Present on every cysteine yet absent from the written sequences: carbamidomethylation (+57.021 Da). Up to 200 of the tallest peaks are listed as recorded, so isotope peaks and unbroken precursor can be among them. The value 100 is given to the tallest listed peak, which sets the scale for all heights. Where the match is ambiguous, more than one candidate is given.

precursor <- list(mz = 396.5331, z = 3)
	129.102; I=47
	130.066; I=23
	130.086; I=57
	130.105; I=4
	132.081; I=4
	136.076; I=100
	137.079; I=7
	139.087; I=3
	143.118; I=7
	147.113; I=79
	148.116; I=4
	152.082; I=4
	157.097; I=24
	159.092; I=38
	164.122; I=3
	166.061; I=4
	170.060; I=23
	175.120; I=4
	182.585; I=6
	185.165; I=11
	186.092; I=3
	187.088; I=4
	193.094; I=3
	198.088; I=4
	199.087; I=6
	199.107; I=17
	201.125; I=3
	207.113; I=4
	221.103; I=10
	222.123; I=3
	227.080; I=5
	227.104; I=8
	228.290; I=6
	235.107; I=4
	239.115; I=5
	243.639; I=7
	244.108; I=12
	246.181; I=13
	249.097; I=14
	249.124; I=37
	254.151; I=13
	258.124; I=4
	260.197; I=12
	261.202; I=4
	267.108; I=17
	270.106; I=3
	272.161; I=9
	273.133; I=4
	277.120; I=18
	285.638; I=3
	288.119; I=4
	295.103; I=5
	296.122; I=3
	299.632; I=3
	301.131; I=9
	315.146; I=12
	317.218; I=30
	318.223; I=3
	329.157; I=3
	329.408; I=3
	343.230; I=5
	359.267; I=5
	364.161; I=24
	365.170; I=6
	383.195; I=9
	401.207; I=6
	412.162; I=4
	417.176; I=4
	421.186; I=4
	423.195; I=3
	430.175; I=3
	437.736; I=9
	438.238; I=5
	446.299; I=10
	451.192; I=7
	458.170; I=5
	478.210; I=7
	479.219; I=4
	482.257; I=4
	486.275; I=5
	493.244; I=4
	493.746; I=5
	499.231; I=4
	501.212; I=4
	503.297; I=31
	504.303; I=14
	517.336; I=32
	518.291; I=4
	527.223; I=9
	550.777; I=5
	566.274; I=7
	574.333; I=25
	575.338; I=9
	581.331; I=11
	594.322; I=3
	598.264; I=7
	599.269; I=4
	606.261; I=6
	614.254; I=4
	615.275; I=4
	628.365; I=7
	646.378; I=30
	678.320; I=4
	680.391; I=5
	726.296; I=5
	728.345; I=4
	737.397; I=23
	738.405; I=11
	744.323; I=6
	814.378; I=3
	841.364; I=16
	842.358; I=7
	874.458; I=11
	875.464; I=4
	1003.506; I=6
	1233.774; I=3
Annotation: {"129.10": "y1-H2O", "130.09": "y1-NH3", "130.11": "y1-H2O iso1", "136.08": "Y immonium", "137.08": "Y immonium iso1", "147.11": "y1", "148.12": "y1 iso1", "157.10": "a2", "159.09": "W immonium", "199.11": "internal PE-CO", "207.11": "internal YA-CO", "227.10": "internal PE", "235.11": "internal YA", "239.12": "internal EH-CO", "243.64": "y4-NH3^2", "244.11": "internal WG", "249.10": "internal EH-H2O", "258.12": "internal AW", "260.20": "y2", "261.20": "y2 iso1", "267.11": "internal EH", "273.13": "internal HY-CO", "296.12": "b3-H2O", "301.13": "internal HY", "315.15": "internal AWG", "317.22": "y3", "318.22": "y3 iso1", "364.16": "internal PEH", "412.16": "internal EHY-H2O", "421.19": "internal YAW", "423.20": "a4", "430.18": "internal EHY", "437.74": "y7^2", "438.24": "y7^2 iso1", "451.19": "b4", "478.21": "internal YAWG", "486.28": "y4-NH3", "493.24": "y8-H2O^2", "493.75": "y8-NH3^2", "501.21": "internal EHYA", "503.30": "y4", "504.30": "y4 iso1", "527.22": "internal PEHY", "550.78": "y9^2", "574.33": "y5", "575.34": "y5 iso1", "598.26": "internal PEHYA", "599.27": "internal PEHYA iso1", "614.25": "b5", "737.40": "y6", "738.41": "y6 iso1", "874.46": "y7", "875.46": "y7 iso1", "1003.51": "y8"}
Peptide matches:
1. SPEHYAWGIK	99%
Modified residues: none
Calculated monoisotopic mass: 1186.5771 Da
Precursor mass error: +0.3 ppm
Matched intensity: 62%
Cleavages seen: 9 of 9
Measured neutral mass: 1186.577 Da
Specificity: one end was not made by the enzyme
Order not fixed by the main ion series: none

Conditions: The sample was sourced from Bombyx mori. Conditions of this sample: material: whole animal; time: egg, freshly laid (white); stage: egg. Cleavage enzyme: trypsin. The instrument in this experiment was Orbitrap Exploris 480; ions were fragmented by HCD.